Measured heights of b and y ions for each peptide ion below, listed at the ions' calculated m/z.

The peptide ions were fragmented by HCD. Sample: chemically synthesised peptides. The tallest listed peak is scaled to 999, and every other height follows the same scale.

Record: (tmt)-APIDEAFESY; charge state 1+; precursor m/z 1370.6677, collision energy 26
301.207 380 b(1)
398.260 30 b(2)
511.344 190 b(3)
626.371 969 b(4)
755.414 440 b(5)
826.451 589 b(6)
973.519 589 b(7)
1070.468 480 y(9)
1102.562 999 b(8)
1189.594 480 b(9)

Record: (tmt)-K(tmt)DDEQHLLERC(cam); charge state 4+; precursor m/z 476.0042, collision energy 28
179.048 30 y(1)
294.218 10 b(1)²⁺
335.150 50 y(2)
345.684 40 y(5)²⁺
351.731 70 b(2)²⁺
362.178 10 y(8)³⁺
404.552 559 b(6)³⁺
409.245 190 b(3)²⁺
414.213 130 y(6)²⁺
442.247 240 b(7)³⁺
464.192 200 y(3)
473.766 490 b(4)²⁺
478.243 70 y(7)²⁺
479.942 50 b(8)³⁺
522.956 40 b(9)³⁺
537.795 999 b(5)²⁺
542.764 30 y(8)²⁺
574.990 10 b(10)³⁺
577.276 759 y(4)
600.277 30 y(9)²⁺
606.325 500 b(6)²⁺
662.867 20 b(7)²⁺
690.360 380 y(5)
827.419 40 y(6)
1074.583 10 b(5)

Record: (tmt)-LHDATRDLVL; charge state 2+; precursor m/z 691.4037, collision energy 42
231.170 240 y(2)
343.254 689 b(1)
480.313 280 b(2)
519.780 639 b(7)²⁺
520.280 210 y(9)²⁺
576.322 120 b(8)²⁺
595.340 799 b(3)
625.856 90 b(9)²⁺
666.377 160 b(4)
767.425 80 b(5)
787.467 999 y(7)
902.494 260 y(8)
1039.553 370 y(9)

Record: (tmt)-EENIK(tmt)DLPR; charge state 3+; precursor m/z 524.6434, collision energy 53
175.119 999 y(1)
193.132 20 y(3)²⁺
272.172 529 y(2)
359.213 360 b(1)
385.256 669 y(3)
488.255 330 b(2)
500.283 50 y(4)
536.824 40 b(5)²⁺
594.337 110 b(6)²⁺
602.298 400 b(3)
715.382 90 b(4)

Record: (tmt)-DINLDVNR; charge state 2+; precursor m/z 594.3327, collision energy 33
175.119 250 y(1)
289.162 30 y(2)
345.197 210 b(1)
388.230 739 y(3)
458.281 90 b(2)
503.257 40 y(4)
572.324 270 b(3)
616.341 30 y(5)
685.408 100 b(4)
730.384 70 y(6)
800.435 999 b(5)
843.468 230 y(7)
899.504 120 b(6)
1013.547 120 b(7)

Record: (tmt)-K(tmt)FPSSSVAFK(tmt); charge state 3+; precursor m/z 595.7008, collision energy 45
294.218 420 b(1)²⁺
367.752 270 b(2)²⁺
376.276 999 y(1)
416.278 30 b(3)²⁺
459.794 200 b(4)²⁺
503.310 310 b(5)²⁺
523.344 490 y(2)
546.826 440 b(6)²⁺
587.428 430 b(1)
594.381 539 y(3)
596.361 260 b(7)²⁺
631.879 90 b(8)²⁺
693.450 130 y(4)
734.497 210 b(2)
780.482 120 y(5)
867.514 110 y(6)
918.581 60 b(4)
954.546 80 y(7)
1005.613 70 b(5)
1051.599 240 y(8)
1092.645 80 b(6)
1191.714 30 b(7)
1198.667 70 y(9)

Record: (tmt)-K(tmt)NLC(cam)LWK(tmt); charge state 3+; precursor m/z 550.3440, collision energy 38
294.218 170 b(1)²⁺
351.239 430 b(2)²⁺
376.276 809 y(1)
407.781 420 b(3)²⁺
487.797 999 b(4)²⁺
544.339 669 b(5)²⁺
562.355 869 y(2)
587.428 60 b(1)
637.378 180 b(6)²⁺
675.439 410 y(3)
701.471 90 b(2)
814.555 40 b(3)
835.470 250 y(4)
948.554 60 y(5)
974.586 70 b(4)
1062.597 90 y(6)
1087.670 70 b(5)
1273.749 30 b(6)

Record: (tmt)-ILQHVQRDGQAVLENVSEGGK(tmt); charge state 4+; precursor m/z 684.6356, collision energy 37
217.152 30 y(2)²⁺
343.254 170 b(1)
353.700 10 y(5)²⁺
361.232 70 b(4)²⁺
376.276 250 y(1)
410.766 20 b(5)²⁺
433.297 220 y(2)
456.338 110 b(2)
468.935 190 b(10)³⁺
474.795 20 b(6)²⁺
490.319 819 y(3)
492.614 250 b(11)³⁺
525.637 100 b(12)³⁺
552.846 30 b(7)²⁺
563.332 20 b(13)³⁺
584.397 190 b(3)
606.346 20 b(14)³⁺
610.359 120 b(8)²⁺
619.361 300 y(4)
630.854 30 y(10)²⁺
638.870 80 b(9)²⁺
644.360 20 b(15)³⁺
677.383 20 b(16)³⁺
702.899 669 b(10)²⁺
706.393 719 y(5)
721.456 70 b(4)
730.401 80 y(12)²⁺
738.418 999 b(11)²⁺
787.952 619 b(12)²⁺
805.462 60 y(6)
820.524 50 b(5)
844.494 200 b(13)²⁺
909.015 220 b(14)²⁺
919.505 40 y(7)
966.037 170 b(15)²⁺
1048.547 20 y(8)

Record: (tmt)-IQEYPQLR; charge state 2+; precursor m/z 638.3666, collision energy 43
175.119 689 y(1)
288.203 120 y(2)
343.254 539 b(1)
416.262 20 y(3)
471.313 689 b(2)
513.314 240 y(4)
600.355 999 b(3)
676.378 220 y(5)
763.419 250 b(4)
805.420 40 y(6)
860.472 10 b(5)
933.479 60 y(7)
988.530 20 b(6)